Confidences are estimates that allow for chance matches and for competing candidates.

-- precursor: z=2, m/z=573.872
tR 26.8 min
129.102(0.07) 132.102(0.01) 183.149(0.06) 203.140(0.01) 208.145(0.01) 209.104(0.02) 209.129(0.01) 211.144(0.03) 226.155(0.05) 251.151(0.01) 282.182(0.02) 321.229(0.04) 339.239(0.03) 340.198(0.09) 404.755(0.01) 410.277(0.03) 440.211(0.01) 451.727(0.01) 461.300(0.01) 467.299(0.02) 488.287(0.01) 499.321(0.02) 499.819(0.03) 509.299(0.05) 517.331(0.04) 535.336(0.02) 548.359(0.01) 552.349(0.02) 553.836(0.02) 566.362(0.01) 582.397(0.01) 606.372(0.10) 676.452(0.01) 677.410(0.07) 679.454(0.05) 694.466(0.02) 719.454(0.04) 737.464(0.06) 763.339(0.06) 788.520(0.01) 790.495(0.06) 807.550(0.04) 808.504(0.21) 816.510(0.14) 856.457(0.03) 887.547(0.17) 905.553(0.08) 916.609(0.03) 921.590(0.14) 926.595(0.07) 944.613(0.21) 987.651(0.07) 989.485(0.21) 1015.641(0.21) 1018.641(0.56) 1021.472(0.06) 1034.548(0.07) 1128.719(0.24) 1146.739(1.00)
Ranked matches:
1. KPIAGKVIHAL (0.99)
Theoretical neutral mass: 1145.7285 Da | Cleavages seen: 10 of 10 | Source protein: Leupaxin (LPXN, O60711) | Location: 157-167 | Residues whose order the peaks leave open: none
Matched peaks: 132.10 [y1] | 203.14 [y2] | 340.20 [y3] | 552.35 [y5] | 737.46 [y7] | 808.50 [y8] | 404.76 [y8++] | 921.59 [y9] | 461.30 [y9++] | 1018.64 [y10] | 226.16 [b2] | 339.24 [b3] | 410.28 [b4] | 467.30 [b5] | 694.47 [b7] | 807.55 [b8] | 944.61 [b9] | 1015.64 [b10] | 208.15 [b2-H2O] | 209.13 [b2-NH3] | 321.23 [b3-H2O] | 676.45 [b7-H2O] | 926.60 [b9-H2O] | 499.32 [b10-H2O++] | 499.82 [b10-NH3++] | 916.61 [a9] | 987.65 [a10] | 1146.74 [p] | 282.18 [int PIA]

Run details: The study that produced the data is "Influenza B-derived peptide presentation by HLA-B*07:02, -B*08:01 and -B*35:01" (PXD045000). Material from Homo sapiens was analysed. The sample: strain: C1R.B*07:02; material: B-lymphoblastoid cells; genotype: transfected with HLA-B*07:02; treatment: uninfected; extract: HLA class I peptides immunopurified with W6/32 antibody; fraction: pool 6. Sample preparation did not include digestion with a protease. Instrument: Q Exactive.